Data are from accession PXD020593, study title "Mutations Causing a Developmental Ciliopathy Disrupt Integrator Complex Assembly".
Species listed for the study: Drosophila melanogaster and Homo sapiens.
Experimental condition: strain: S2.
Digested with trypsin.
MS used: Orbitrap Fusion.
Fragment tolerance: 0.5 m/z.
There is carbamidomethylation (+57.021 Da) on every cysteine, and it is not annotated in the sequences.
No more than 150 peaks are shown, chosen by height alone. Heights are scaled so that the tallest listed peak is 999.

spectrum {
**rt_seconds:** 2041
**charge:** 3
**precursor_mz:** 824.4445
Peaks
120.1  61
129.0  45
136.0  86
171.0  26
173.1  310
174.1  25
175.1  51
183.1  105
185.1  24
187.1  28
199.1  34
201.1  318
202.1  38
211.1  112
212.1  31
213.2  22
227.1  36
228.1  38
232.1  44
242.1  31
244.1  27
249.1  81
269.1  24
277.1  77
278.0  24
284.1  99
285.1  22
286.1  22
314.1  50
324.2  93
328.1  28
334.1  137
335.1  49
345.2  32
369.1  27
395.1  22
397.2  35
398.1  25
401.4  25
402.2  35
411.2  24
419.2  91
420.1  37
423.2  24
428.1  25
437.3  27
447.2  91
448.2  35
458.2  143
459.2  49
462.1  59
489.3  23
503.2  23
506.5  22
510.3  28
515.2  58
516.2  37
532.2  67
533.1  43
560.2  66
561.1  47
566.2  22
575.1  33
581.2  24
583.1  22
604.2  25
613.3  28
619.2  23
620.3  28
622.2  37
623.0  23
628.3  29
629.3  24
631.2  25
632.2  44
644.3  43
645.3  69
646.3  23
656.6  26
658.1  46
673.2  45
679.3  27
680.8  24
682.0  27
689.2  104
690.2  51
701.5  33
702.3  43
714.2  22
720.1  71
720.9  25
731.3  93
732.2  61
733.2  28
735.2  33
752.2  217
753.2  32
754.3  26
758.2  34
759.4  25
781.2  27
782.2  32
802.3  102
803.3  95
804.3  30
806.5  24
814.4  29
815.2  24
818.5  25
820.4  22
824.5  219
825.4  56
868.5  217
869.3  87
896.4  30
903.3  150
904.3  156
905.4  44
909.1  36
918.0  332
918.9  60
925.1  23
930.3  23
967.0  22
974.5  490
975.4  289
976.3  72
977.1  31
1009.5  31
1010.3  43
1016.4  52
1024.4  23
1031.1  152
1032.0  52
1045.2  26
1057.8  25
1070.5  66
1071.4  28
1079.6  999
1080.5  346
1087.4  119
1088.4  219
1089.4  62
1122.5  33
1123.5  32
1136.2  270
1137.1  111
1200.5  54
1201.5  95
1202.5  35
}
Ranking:
  TVLPLLVSMDRDDTLINITEGR (0.99)
Formula: C106H183N29O36S | Theoretical neutral mass: 2470.3101 Da | Intensity explained: 37% | Cleavages seen: 14 of 21 | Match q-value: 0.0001 | Species: Drosophila melanogaster
Annotated peaks:
173.1	a(2)
175.1	y(1)
183.1	b(2)-H2O
201.1	b(2)
232.1	y(2)
314.1	b(3)
411.2	b(4)
458.2	y(8)++
462.1	y(4)
575.1	y(5)
689.2	y(6)
690.2	y(6) isotope
802.3	y(7)
868.5	y(15)++
918.0	y(16)++
974.5	y(17)++
1016.4	y(9)
1031.1	y(18)++
1079.6	y(19)++
1136.2	y(20)++